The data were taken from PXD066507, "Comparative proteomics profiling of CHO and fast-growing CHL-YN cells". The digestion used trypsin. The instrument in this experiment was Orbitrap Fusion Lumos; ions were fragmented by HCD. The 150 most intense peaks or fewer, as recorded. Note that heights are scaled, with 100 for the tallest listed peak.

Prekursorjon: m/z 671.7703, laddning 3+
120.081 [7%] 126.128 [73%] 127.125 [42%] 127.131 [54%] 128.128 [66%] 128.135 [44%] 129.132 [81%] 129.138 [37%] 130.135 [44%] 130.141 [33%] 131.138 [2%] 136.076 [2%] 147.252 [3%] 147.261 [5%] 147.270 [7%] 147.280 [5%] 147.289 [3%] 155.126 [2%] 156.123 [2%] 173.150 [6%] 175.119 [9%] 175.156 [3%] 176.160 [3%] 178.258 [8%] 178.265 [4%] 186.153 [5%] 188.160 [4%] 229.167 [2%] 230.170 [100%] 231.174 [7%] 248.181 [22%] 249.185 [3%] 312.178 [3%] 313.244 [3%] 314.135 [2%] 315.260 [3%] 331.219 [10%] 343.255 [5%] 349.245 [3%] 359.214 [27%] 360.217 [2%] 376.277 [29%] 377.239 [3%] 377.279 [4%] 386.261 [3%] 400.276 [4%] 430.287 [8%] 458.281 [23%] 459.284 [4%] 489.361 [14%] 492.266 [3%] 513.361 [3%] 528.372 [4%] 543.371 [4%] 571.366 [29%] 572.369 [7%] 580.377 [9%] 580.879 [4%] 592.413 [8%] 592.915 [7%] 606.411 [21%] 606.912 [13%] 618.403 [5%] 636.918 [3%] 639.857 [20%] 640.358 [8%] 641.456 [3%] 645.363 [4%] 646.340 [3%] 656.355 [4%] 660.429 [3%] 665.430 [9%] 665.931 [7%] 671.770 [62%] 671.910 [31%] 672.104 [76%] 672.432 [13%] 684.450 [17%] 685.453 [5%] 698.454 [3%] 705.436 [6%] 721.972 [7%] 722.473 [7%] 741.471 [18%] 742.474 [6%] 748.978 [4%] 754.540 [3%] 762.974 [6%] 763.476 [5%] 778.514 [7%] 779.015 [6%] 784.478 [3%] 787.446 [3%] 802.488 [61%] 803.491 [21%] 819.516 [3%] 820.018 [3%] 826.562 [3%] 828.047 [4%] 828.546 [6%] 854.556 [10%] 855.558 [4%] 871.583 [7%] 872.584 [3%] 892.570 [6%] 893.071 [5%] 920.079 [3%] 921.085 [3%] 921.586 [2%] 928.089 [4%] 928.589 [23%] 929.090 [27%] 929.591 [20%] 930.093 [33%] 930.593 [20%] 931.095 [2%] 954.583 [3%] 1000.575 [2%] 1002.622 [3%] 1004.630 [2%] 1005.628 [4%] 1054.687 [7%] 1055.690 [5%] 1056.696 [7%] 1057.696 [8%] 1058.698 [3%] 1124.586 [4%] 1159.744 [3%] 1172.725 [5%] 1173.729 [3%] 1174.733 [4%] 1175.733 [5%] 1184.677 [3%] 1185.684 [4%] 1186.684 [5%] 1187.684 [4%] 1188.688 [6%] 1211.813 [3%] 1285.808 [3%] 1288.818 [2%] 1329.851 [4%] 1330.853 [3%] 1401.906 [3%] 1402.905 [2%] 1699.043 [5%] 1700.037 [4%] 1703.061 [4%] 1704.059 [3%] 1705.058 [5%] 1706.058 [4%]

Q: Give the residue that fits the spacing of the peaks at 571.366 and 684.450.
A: Peak-to-peak difference 113.084; matches leucine or isoleucine (L/I), residue mass 113.084.

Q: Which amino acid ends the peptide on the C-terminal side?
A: K (lysine).

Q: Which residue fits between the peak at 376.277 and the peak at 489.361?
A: The separation is 113.084, consistent with leucine or isoleucine (L/I) at residue mass 113.084.

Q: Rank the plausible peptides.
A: (tmt)-EVLLGLK(tmt)PSEIK(tmt)
Match probability: 99%
Alternatives: nothing close

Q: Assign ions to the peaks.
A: y1 = 376.277, y2 = 489.361, y3 = 618.403, y4 = 705.436, y5 = 802.488, y6 = 1159.744, y6^2+ = 580.377, y7^2+ = 636.918, y8 = 1329.851, y8^2+ = 665.430, y9^2+ = 721.972, y10^2+ = 778.514, y11^2+ = 828.047, b1 = 359.214, b2 = 458.281, b3 = 571.366, b4 = 684.450, b5 = 741.471, b6 = 854.556, b7 = 1211.813, b7^2+ = 606.411, b9^2+ = 698.454, b10^2+ = 762.974, b11^2+ = 819.516, y5-18 = 784.478, a1 = 331.219, a2 = 430.287, a3 = 543.371, a6 = 826.562, precursor^3+ = 671.770, int(PSE) = 314.135, int(GLK(tmt)) = 528.372, int(LGLK(tmt)) = 641.456, cleaved tag = 230.170, reporter ion = 126.128, reporter ion = 127.125, reporter ion = 127.131, reporter ion = 128.128, reporter ion = 128.135, reporter ion = 129.132, reporter ion = 129.138, reporter ion = 130.135, reporter ion = 130.141, reporter ion = 131.138, cleaved tag iso1 = 231.174, b1 iso1 = 360.217, y1 iso1 = 377.279, b2 iso1 = 459.284, b3 iso1 = 572.369, y6^2+ iso1 = 580.879, b7^2+ iso1 = 606.912, y8^2+ iso1 = 665.931, precursor^3+ iso1 = 672.104, b4 iso1 = 685.453, y9^2+ iso1 = 722.473, b5 iso1 = 742.474, b10^2+ iso1 = 763.476, y10^2+ iso1 = 779.015, y5 iso1 = 803.491, b11^2+ iso1 = 820.018, y11^2+ iso1 = 828.546, b6 iso1 = 855.558, y8 iso1 = 1330.853

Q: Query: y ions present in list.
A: y1, y2, y3, y4, y5, y6, y7, y8, y9, y10 and y11.

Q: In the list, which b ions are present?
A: b1, b2, b3, b4, b5, b6, b7, b9, b10 and b11.

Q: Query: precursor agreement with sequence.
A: That is an error of +1.8 ppm, since the calculated m/z is 671.7691.